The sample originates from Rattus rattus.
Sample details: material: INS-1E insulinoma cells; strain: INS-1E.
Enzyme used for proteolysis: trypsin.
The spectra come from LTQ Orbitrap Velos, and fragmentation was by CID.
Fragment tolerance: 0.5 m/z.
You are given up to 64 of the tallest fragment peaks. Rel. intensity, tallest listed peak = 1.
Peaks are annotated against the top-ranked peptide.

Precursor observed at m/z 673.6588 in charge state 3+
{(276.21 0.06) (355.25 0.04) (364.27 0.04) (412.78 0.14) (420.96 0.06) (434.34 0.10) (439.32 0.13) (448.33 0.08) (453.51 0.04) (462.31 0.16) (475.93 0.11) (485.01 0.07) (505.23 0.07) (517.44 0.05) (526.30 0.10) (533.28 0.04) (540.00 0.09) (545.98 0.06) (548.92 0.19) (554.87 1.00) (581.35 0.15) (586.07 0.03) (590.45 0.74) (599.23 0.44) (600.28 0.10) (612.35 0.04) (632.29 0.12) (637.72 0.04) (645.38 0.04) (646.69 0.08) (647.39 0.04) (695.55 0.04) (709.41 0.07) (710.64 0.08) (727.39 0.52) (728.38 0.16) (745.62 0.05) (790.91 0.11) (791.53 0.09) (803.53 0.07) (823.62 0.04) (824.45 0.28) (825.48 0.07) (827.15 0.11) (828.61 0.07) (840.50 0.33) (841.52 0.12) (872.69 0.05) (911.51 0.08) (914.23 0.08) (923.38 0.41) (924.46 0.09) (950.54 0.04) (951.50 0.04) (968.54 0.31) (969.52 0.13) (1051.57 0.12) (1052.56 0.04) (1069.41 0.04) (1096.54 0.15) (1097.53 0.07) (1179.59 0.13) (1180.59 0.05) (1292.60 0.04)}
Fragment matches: 276.21 [y2], 439.32 [y3], 599.23 [y4], 727.39 [y5], 364.27 [y5^2+], 840.50 [y6], 911.51 [y7], 968.54 [y8], 485.01 [y8^2+], 1096.54 [y9], 548.92 [y9^2+], 434.34 [b1], 824.45 [b4], 412.78 [b4^2+], 462.31 [b5^2+], 1051.57 [b6], 526.30 [b6^2+], 554.87 [b7^2+], 1179.59 [b8], 590.45 [b8^2+], 790.91 [b11^2+], 872.69 [b12^2+], 950.54 [y8-H2O], 951.50 [y8-NH3], 475.93 [y8-H2O^2+], 540.00 [y9-H2O^2+], 545.98 [b7-H2O^2+], 581.35 [b2 or y4-H2O], 646.69 [b9^2+ or y11-H2O^2+], 923.38 [b13^2+ or b5], 600.28 [y4 M+1], 728.38 [y5 M+1], 825.48 [b4 M+1], 841.52 [y6 M+1], 969.52 [y8 M+1], 1052.56 [b6 M+1], 1097.53 [y9 M+1], 1180.59 [b8 M+1]
Proposed peptide: [iTRAQ8plex]-EM[Oxidation]QDVQGALQC[Carbamidomethyl]YTR 0.99
Modified residues: an iTRAQ 8-plex tag on the N-terminus, oxidation on M2 and carbamidomethylation on C11; Chemical formula: C76[13C]7H135N24[15N]O29S2; Calculated monoisotopic mass: 2017.9504 Da; Share of listed intensity explained: 82%; Protein: UDP-N-acetylglucosamine--peptide N-acetylglucosaminyltransferase 110 kDa subunit (Ogt, P56558); Protein positions: 397-410; Observed mass: 2017.955 Da; Residues the ladder does not order: M2-D4, T13-R14